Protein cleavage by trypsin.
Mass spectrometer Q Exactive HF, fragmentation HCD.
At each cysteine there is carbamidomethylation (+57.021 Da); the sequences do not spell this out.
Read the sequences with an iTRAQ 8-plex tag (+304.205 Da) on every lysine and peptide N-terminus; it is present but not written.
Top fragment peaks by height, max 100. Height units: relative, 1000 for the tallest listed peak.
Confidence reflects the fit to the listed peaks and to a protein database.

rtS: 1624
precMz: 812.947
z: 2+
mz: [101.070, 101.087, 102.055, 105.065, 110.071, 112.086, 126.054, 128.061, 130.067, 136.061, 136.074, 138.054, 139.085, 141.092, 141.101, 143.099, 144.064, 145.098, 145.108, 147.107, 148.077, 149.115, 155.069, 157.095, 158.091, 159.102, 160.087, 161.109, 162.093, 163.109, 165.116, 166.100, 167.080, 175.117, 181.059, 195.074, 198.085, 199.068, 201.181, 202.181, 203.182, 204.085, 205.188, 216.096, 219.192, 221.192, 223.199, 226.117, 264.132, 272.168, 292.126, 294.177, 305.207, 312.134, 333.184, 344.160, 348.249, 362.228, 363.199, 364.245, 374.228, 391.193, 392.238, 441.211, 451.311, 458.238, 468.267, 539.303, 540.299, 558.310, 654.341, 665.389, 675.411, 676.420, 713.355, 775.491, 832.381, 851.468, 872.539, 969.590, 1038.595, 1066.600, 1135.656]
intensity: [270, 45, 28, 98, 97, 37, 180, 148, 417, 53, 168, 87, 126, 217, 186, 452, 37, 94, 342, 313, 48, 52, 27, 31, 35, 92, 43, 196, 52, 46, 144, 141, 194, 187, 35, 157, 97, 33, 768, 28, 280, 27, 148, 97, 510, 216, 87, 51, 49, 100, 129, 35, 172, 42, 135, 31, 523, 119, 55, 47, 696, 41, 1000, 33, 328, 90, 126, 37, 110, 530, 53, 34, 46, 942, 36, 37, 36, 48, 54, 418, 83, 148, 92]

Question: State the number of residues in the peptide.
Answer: The peptide is 9 residues long.

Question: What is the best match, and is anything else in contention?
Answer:
1. SPS(ph)PPVPQK, 0.98

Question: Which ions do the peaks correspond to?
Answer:
  101.07 imm Q
  294.18 PPV internal
  305.21 cleaved tag
  364.25 a1
  392.24 b1
  451.31 y1
  558.31 b3-98
  676.42 y3
  775.49 y4
  832.38 b5-18
  872.54 y5
  969.59 y6
  1135.66 y8-98

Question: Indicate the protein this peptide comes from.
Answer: AT30334p (CG17118, Q7JYP4), residues 256 to 264 (other genes whose proteins hold it: 1).

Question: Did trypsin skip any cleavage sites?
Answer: Missed cleavages: none.